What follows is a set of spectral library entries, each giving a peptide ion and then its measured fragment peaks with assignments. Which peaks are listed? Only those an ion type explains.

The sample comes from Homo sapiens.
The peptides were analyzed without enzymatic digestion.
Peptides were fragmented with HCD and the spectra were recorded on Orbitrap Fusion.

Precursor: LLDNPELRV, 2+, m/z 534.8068
86.096(999) immonium L/I
199.108(36) internal-PE-CO
199.181(534) a2+
227.103(93) internal-PE
227.176(257) b2+
229.119(32) internal-LD
230.077(49) internal-DN
257.161(33) y2-NH3+
274.188(79) y2+
307.188(57) y5++
342.203(97) b3+
343.162(28) internal-LDN
387.272(180) y3+
456.246(84) b4+
476.267(68) b8++
516.315(58) y4+
525.802(36) precursor-H2O++
526.296(78) precursor-NH3++
596.342(51) y5-NH3+
613.368(590) y5+
710.384(49) y6-NH3+
727.410(347) y6+
825.413(32) y7-NH3+
842.437(973) y7+
955.521(136) y8+
Estimated confidence: 99%